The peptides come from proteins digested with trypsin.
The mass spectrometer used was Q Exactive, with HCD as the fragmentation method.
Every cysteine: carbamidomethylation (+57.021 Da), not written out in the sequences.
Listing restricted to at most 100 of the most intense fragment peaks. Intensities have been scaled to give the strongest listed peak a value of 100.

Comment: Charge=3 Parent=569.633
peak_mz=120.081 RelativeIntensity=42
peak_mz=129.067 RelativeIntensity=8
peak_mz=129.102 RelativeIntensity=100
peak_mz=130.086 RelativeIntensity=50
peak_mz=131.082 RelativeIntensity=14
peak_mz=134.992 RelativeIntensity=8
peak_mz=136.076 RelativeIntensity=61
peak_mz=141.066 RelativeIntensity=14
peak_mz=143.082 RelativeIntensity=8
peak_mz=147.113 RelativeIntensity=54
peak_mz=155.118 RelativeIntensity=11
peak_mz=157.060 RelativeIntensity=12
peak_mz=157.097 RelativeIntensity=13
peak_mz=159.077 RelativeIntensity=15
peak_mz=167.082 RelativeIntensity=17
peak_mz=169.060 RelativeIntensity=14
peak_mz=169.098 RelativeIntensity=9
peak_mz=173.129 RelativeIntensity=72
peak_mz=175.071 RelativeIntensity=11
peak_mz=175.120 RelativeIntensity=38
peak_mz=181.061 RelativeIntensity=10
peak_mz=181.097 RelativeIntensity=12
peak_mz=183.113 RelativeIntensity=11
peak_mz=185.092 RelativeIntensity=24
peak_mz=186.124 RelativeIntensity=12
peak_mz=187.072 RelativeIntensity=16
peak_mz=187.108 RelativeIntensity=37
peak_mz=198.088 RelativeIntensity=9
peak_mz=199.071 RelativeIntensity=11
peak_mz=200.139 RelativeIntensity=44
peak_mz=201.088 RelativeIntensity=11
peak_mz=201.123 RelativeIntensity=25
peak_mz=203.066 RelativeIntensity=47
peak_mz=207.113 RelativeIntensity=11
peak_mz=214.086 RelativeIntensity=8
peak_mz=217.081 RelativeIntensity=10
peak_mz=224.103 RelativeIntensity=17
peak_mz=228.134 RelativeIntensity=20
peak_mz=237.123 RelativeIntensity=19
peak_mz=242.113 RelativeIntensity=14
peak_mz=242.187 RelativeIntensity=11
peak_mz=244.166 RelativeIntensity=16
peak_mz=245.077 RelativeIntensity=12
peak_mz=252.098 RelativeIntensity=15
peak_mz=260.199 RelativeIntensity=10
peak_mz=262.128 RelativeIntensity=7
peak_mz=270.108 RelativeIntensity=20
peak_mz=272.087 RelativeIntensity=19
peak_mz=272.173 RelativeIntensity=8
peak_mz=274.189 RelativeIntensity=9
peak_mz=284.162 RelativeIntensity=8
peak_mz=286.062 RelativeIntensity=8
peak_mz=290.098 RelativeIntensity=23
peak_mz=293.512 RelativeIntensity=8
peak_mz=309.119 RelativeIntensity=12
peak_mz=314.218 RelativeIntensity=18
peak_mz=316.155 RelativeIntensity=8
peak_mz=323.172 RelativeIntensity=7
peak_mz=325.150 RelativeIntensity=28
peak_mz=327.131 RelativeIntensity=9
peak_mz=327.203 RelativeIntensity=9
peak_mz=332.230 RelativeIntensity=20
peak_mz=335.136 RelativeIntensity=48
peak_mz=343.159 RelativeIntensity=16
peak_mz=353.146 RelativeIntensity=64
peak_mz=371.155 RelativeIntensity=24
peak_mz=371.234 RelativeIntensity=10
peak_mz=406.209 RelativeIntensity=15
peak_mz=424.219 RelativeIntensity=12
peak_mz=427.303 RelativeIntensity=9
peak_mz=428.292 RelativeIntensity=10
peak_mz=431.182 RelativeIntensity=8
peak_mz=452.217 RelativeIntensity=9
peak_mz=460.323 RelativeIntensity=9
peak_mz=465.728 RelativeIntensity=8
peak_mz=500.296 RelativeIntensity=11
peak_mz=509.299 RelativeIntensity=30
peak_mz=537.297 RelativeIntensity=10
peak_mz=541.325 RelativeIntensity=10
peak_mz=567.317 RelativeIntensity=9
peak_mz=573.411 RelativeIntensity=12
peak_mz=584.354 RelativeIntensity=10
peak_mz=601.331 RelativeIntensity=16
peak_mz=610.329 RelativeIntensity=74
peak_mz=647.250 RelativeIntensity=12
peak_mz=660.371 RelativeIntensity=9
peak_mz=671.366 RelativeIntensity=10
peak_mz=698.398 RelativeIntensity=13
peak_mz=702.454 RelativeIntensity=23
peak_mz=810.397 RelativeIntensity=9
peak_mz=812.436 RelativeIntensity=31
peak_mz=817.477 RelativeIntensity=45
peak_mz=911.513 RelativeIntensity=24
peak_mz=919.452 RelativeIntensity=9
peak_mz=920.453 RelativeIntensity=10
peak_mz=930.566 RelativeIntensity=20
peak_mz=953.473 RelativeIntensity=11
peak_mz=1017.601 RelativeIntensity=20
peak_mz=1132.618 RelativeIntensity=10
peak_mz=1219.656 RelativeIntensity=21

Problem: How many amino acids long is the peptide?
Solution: Residues: 16.

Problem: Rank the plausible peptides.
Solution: EGTTVSDSLDELKGKK - 0.99

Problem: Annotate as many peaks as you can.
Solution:
* 129.102 = y1-H2O
* 610.329 = y11²⁺
* 147.113 = y1
* 130.086 = y1-NH3
* 817.477 = y7
* 509.299 = y9²⁺
* 371.155 = b4-H2O
* 702.454 = y6
* 290.098 = internal SDS
* 1219.656 = y11
* 270.108 = b3-H2O
* 1017.601 = y9
* 930.566 = y8
* 332.230 = y3
* 272.087 = internal SDS-H2O
* 314.218 = y3-H2O
* 601.331 = y11-H2O²⁺
* 187.072 = b2
* 159.077 = a2
* 169.060 = b2-H2O
* 573.411 = y5
* 500.296 = y9-H2O²⁺
* 1132.618 = y10
* 460.323 = y4
* 427.303 = internal LKGK

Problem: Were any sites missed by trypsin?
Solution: The peptide has 2, after K13 and K15.

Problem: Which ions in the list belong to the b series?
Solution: b2.

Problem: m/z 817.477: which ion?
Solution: m/z 817.477 corresponds to y7, i.e. the last 7 residues (DELKGKK), charge 1+.

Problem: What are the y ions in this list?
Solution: y1, y3, y4, y5, y6, y7, y8, y9, y10 and y11.